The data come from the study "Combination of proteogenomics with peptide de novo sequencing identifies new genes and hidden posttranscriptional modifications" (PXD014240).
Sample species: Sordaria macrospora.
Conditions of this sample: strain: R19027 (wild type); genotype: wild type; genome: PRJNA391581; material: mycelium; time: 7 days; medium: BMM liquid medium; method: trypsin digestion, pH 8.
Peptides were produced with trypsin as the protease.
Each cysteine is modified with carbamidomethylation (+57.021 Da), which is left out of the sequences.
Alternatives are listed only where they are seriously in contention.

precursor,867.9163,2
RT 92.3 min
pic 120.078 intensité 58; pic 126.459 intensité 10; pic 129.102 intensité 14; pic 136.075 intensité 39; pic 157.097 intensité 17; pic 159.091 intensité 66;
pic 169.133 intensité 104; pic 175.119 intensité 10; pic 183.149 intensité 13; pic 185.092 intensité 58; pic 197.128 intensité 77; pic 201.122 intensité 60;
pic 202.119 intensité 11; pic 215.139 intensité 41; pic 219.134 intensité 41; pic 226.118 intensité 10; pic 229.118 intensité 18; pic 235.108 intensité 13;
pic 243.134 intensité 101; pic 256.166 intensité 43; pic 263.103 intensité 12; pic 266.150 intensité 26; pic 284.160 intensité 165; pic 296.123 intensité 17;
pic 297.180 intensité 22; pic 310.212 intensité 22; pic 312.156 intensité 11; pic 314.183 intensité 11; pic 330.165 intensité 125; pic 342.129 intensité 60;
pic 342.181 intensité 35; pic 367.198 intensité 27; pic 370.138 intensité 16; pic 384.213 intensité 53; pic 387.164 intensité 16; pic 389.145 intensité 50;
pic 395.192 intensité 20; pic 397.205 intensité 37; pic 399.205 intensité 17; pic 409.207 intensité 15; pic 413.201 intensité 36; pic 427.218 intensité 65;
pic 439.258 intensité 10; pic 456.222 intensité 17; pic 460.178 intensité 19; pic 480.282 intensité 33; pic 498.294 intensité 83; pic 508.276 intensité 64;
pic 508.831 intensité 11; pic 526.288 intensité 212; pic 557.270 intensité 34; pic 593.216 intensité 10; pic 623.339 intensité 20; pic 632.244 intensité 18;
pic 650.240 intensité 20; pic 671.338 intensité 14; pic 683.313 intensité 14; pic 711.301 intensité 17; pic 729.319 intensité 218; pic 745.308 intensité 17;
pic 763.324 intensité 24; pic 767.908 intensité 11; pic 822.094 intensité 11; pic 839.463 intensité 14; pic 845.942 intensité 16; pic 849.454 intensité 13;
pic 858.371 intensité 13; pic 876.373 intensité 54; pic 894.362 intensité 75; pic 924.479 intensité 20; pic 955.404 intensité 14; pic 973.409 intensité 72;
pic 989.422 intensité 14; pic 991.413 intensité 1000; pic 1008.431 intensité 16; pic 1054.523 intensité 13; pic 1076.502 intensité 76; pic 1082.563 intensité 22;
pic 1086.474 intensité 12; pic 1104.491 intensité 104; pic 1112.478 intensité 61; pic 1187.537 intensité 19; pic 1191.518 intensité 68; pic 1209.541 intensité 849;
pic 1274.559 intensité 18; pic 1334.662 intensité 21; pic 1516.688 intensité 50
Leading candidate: LESPVPPFGGTGDFDIS (confident, 99%)
Molecular formula: C79H115N17O27; Theoretical neutral mass: 1733.8148 Da; Mass error: +1.9 ppm; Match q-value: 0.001; Protein match: Dipeptidyl-peptidase V (SMACR_04565, A0A8S9A5Q7); Residues: 242-258; Cleavage: one end was not made by the enzyme
Interpreted peaks: {"Imm-F": 120.078, "y2-H2O": 201.122, "a2": 215.139, "y2": 219.134, "b2": 243.134, "int. SPV-H2O": 266.150, "int. SPV": 284.160, "b3-H2O": 312.156, "b3": 330.165, "int. PPF": 342.181, "int. PPFG": 399.205, "b4-H2O": 409.207, "int. ESPV": 413.201, "b4": 427.218, "int. PPFGG": 456.222, "a5": 498.294, "b5-H2O": 508.276, "b5": 526.288, "int. PPFGGT": 557.270, "b6": 623.339, "b8-H2O": 849.454, "b9": 924.479, "y11": 1112.478, "y12": 1209.541, "b15": 1516.688}